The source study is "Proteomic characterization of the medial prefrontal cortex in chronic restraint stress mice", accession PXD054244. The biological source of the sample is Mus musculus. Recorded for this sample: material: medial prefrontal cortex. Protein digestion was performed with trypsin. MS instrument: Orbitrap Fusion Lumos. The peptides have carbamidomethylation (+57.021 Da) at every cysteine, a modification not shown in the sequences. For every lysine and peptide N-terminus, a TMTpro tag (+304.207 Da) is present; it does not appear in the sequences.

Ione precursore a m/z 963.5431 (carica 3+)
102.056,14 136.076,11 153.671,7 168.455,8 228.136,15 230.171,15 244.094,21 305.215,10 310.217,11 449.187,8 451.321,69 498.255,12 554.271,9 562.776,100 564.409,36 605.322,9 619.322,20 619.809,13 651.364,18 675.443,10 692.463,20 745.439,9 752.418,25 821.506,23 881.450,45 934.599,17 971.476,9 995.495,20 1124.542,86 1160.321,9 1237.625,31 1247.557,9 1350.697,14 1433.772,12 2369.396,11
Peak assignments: 102.06 -> immonium E | 136.08 -> immonium Y | 228.14 -> int VQ | 244.09 -> int EN | 305.22 -> tag ion | 451.32 -> y1 | 564.41 -> y2 | 651.36 -> b4 | 675.44 -> y3-NH3 | 692.46 -> y3 | 752.42 -> b5 | 821.51 -> y4 | 881.45 -> b6 | 934.60 -> y5 | 995.50 -> b7 | 1124.54 -> b8 | 1237.63 -> b9 | 1350.70 -> b10
Ranked matches:
#1 TTGSTENEILTVQYLLEQIK (prob. 99%)
Formula: C116[13C]14H216N26[15N]4O42
Calculated mass: 2887.6039 Da
Error: +1.2 ppm
Matched intensity: 64%
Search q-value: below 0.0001
Measured neutral mass: 2887.607 Da
Residues the ladder does not order: T1-S4, T11-L15